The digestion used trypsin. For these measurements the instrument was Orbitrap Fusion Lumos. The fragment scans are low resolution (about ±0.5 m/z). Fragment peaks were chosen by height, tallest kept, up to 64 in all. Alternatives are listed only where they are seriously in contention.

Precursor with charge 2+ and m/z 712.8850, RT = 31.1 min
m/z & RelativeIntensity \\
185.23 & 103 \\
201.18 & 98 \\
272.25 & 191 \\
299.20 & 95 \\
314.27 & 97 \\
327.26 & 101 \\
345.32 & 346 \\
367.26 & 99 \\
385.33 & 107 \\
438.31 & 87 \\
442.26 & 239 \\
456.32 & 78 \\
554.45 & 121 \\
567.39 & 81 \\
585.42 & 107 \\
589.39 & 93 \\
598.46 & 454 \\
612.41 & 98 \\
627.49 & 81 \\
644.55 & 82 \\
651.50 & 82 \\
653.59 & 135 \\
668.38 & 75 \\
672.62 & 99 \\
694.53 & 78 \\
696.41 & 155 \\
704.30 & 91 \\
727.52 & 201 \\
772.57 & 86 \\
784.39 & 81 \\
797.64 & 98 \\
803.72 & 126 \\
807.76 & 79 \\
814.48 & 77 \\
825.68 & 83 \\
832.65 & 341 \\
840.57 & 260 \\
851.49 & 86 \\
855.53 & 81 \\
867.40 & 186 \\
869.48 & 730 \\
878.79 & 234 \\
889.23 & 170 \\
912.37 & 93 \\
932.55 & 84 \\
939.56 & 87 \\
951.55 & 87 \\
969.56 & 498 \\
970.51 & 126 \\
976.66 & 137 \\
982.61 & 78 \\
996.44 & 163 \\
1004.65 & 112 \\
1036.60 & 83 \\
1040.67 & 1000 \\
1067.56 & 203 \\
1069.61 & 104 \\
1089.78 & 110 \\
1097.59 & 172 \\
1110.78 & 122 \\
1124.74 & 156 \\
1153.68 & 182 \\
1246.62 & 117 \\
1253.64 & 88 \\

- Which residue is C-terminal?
  Lysine, symbol K.

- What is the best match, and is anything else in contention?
  EAALAEIEPGVPTK
Match probability: 0.99
Alternatives: nothing close

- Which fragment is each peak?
  201.18 [b2], 272.25 [b3], 327.26 [y3-H2O], 345.32 [y3], 367.26 [b4-H2O], 385.33 [b4], 438.31 [b5-H2O], 456.32 [b5], 567.39 [b6-H2O], 585.42 [b6], 598.46 [y6], 727.52 [y7], 840.57 [y8], 969.56 [y9], 970.51 [y9+i], 1040.67 [y10], 1153.68 [y11]

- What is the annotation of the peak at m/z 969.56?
  m/z 969.56 is due to y9, that is, the last 9 residues (EIEPGVPTK), charge 1+.

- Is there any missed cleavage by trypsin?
  No site was missed.

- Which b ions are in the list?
  b2, b3, b4, b5 and b6.

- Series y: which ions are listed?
  y3, y6, y7, y8, y9, y10 and y11.